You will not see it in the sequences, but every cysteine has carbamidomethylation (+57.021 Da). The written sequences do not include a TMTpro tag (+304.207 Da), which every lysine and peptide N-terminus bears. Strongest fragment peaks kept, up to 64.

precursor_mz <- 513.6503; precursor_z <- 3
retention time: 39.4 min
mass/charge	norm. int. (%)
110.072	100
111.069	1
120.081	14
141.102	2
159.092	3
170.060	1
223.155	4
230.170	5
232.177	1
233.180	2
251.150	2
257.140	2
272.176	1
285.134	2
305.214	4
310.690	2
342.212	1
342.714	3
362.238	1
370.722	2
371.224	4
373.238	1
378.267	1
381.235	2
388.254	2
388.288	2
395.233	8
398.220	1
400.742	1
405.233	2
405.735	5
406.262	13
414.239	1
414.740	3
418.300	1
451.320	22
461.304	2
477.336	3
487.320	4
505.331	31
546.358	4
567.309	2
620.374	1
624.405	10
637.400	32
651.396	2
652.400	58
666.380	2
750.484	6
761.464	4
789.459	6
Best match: TVFHIWK
Probability: 99%
Modified residues: only the fixed ones; Formula: C63[13C]14H117N13[15N]4O15; Calculated mass: 1537.9266 Da; Mass error: +1.6 ppm; Intensity explained: 85%; Backbone bonds with an ion: 6 of 6; Protein: Protein NipSnap homolog 3A (NIPSNAP3A, Q9UFN0); Neutral mass: 1537.929 Da; Peptide ends: one end was not made by the enzyme; Residues whose order the peaks leave open: none
Ion assignments:
110.072	imm(H)
120.081	imm(F)
159.092	imm(W)
223.155	HI-CO internal
251.150	HI internal
257.140	FH-CO internal
285.134	FH internal
305.214	tag ion
310.690	y2-NH3++
378.267	a1+
395.233	b4++
398.220	FHI internal
406.262	b1+
451.320	y1+
477.336	a2+
487.320	b2-H2O+
505.331	b2+
620.374	y2-NH3+
624.405	a3+
637.400	y2+
652.400	b3+
750.484	y3+
761.464	a4+
789.459	b4+

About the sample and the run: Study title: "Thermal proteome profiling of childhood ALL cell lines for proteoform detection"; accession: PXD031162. Organism of origin: Homo sapiens. Thermal proteome profiling of 20 childhood B cell precursor acute lymphoblastic leukemia cell lines was used to detect functional proteoform groups from peptide melting curves and to link proteoform thermal stability to drug sensitivity. Each TMTpro 16-plex set combines eight heating temperatures (41–63 °C) of two cell lines and was deeply fractionated by HiRIEF before LC-MS/MS. Recorded for this sample: material: cells; health: childhood B cell precursor acute lymphoblastic leukemia; extract: soluble protein after heat treatment; fraction: 56. Proteins were digested with trypsin. How were the spectra acquired? On Q Exactive HF, using HCD.